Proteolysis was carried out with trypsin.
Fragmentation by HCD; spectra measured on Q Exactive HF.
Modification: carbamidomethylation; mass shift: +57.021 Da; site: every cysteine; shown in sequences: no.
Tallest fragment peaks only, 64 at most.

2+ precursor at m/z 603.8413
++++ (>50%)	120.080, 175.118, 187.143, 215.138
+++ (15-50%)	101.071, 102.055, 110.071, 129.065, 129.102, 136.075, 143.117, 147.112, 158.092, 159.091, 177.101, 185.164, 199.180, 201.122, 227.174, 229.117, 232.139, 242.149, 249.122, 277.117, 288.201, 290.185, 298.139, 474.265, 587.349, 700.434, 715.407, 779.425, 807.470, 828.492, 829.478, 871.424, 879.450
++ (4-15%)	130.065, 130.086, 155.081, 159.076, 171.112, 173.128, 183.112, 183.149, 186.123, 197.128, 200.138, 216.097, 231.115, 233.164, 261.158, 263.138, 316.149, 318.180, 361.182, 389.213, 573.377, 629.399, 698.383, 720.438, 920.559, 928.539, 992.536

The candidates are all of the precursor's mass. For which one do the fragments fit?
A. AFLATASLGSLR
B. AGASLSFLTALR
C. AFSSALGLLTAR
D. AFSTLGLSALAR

B = AGASLSFLTALR. Matched b and y ions: 2 for A, 6 for B, 2 for C and 1 for D.

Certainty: confident, 99%
Peak annotations: 175.118 = y1, 288.201 = y2, 720.438 = y6, 807.470 = y7, 920.559 = y8, 129.065 = b2, 158.092 = y1-NH3, 101.071 = a2, 120.080 = immonium F